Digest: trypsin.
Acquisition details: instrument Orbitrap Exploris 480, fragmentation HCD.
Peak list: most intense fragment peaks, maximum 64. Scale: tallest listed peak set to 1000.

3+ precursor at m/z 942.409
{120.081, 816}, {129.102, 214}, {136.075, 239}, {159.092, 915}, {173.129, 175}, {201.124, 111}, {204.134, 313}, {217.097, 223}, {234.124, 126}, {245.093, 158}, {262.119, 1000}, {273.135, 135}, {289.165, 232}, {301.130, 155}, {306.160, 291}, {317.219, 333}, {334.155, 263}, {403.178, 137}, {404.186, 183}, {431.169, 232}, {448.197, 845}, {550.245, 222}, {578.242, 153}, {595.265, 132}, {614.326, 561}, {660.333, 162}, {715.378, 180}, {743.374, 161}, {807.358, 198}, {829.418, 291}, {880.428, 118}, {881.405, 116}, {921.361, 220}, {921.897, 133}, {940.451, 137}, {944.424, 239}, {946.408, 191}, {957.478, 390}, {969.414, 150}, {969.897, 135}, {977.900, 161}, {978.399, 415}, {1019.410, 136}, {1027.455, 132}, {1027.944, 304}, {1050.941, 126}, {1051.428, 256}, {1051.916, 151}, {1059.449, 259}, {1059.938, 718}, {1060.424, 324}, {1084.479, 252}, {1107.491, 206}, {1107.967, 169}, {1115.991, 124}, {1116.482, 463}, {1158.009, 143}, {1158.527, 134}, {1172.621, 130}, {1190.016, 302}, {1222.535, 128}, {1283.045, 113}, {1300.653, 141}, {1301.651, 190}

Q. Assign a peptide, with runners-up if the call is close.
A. FNWFLYNNNDEFNYHM(+15.99)NNDLGK
Match probability: 0.99

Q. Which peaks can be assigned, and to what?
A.
204.134: y2
317.219: y3
660.333: y6
807.358: y7
404.186: y7^2
944.424: y8
1107.491: y9
977.900: y16^2
1059.449: y17^2
1115.991: y18^2
262.119: b2
448.197: b3
595.265: b4
129.102: y1-18
880.428: y8-64
245.093: b2-17
431.169: b3-17
578.242: b4-17
234.124: a2
273.135: internal-NW-28
301.130: internal-NW
306.160: internal-WF-28
334.155: internal-WF
120.081: immonium F
136.075: immonium Y
159.092: immonium W
Apparently also in the isolation window: SLNTSGYDFIAAQGVETIQNTPIDNR, charge 3, m/z 942.13; its peaks: b2 201.124, y5 614.326, y6 715.378, y7 829.418, y8 957.478, y11 1300.653